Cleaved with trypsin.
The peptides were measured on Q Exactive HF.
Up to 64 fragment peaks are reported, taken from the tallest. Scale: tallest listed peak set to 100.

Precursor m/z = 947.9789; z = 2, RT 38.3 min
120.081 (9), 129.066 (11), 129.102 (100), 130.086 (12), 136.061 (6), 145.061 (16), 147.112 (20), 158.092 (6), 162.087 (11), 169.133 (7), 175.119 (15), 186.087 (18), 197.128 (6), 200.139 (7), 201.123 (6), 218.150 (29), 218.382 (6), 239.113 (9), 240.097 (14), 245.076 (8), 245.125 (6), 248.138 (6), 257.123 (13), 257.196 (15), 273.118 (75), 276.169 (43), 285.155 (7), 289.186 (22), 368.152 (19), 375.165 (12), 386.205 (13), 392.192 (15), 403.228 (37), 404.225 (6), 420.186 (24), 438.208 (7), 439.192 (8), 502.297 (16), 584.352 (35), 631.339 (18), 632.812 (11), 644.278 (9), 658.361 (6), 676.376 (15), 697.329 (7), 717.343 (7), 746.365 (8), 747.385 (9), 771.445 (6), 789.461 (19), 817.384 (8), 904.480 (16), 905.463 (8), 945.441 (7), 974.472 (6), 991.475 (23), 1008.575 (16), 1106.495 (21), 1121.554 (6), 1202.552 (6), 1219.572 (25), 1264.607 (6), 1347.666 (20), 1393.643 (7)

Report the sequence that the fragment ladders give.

With a charge of 2+, the precursor at m/z 947.9789 amounts to 1893.943 Da as a neutral molecule.

With water plus a proton (19.018) as the starting point, the y ladder from the C-terminus reads:
y1 147.112: +128.094 = K
y2 218.150: +71.038 = A
y3 289.186: +71.036 = A
y4 403.228: +114.042 = N
y5 502.297: +99.069 = V
y6 631.339: +129.042 = E
y7 746.365: +115.026 = D
y 991.475: +245.110 = a gap, not read here
y 1106.495: +115.020 = D
y 1219.572: +113.077 = L/I
y 1347.666: +128.094 = K
MH+ minus the last y ion: 547.28 = a gap, not read here

For the b series, read from the N-terminus and start from a proton (1.007):
b2 145.061: +144.054 = maybe G + S; order not shown
b3 273.118: +128.057 = Q
b4 420.186: +147.068 = F
b6 676.376: +256.190 = maybe K + K
b7 789.461: +113.085 = L/I
b8 904.480: +115.019 = D
b 1264.607: +360.127 = a gap, not read here
b 1393.643: +129.036 = E

Between the cleavages of b 420.186 and y 1347.666, by the precursor mass: 128.11 = K

Putting the steps together: <gap 144.054>QFKKLD<gap 245.110>DEVNAAK. This is not a full sequence. L = Leu or Ile.

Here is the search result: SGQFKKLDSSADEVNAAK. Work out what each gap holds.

- SG: calculated 144.053, observed 144.054
- SSA: calculated 245.101, observed 245.110
Calculated mass 1893.943 Da; observed 1893.943 Da.

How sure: 99%
Matched peaks:
- 129.102: y1-H2O+
- 273.118: b3+
- 276.169: internal FK
- 403.228: y4+
- 218.150: y2+
- 1219.572: y12+
- 420.186: b4+
- 991.475: y10+
- 289.186: y3+
- 1106.495: y11+
- 1347.666: y13+
- 147.112: y1+
- 789.461: b7+
- 186.087: internal GQ
- 631.339: y6+
- 904.480: b8+
- 502.297: y5+
- 145.061: b2+
- 392.192: a4+
- 676.376: b6+
- 257.196: internal KK
- 257.123: internal NAA
- 386.205: y4-NH3+
- 130.086: y1-NH3+
- 632.812: b12++
- 120.081: imm(F)
- 245.076: internal DE
- 746.365: y7+
- 200.139: y2-H2O+
- 1393.643: b13+
- 697.329: b13++
- 285.155: internal VNA
- 404.225: internal QFK
- 201.123: y2-NH3+
- 1264.607: b12+
- 658.361: b6-H2O+
- 771.445: b7-H2O+
- 158.092: internal GQ-CO
- 245.125: a3+
- 1202.552: y12-NH3+